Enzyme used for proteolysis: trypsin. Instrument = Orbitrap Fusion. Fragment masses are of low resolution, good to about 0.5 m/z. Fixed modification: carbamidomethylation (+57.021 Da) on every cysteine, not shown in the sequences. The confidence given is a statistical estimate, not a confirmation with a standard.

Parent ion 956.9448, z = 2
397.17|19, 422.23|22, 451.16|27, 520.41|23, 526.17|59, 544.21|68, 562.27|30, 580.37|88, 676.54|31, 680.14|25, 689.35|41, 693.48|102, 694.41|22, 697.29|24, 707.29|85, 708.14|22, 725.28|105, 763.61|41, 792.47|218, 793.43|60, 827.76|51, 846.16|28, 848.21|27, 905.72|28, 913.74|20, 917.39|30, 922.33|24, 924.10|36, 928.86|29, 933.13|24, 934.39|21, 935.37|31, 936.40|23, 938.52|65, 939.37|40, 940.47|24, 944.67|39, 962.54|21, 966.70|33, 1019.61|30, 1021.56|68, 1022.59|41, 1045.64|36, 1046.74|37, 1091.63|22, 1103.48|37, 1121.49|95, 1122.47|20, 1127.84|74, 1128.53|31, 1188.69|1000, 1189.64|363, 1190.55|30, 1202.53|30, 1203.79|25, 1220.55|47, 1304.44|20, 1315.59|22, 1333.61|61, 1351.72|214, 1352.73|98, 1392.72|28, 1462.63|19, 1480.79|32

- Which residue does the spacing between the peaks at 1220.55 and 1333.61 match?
  The residue mass of leucine or isoleucine (L/I) is 113.08, which matches the gap of 113.06.

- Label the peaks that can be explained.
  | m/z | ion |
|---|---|
| 451.16 | y3 |
| 580.37 | y4 |
| 693.48 | y5 |
| 792.47 | y6 |
| 962.54 | y8 |
| 1091.63 | y9 |
| 1188.69 | y10 |
| 1351.72 | y11 |
| 1480.79 | y12 |
| 725.28 | b6 |
| 1121.49 | b10 |
| 1220.55 | b11 |
| 1333.61 | b12 |
| 544.21 | b5-18 |
| 707.29 | b6-18 |
| 1103.48 | b10-18 |
| 1202.53 | b11-18 |
| 1315.59 | b12-18 |
| 697.29 | a6 |
| 694.41 | y5 M+1 |
| 708.14 | b6-18 M+1 |
| 793.43 | y6 M+1 |
| 1122.47 | b10 M+1 |
| 1189.64 | y10 M+1 |
| 1352.73 | y11 M+1 |

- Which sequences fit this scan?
  - EESSEYPEGIVIEEFR (very high, 99%)

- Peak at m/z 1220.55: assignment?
  At m/z 1220.55: b11, corresponding to the first 11 residues (EESSEYPEGIV), charge 1+.

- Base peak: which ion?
  m/z 1188.69 is identified as y10, representing the last 10 residues (PEGIVIEEFR), charge 1+.

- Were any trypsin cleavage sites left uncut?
  No, none.

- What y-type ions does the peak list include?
  y3, y4, y5, y6, y8, y9, y10, y11 and y12.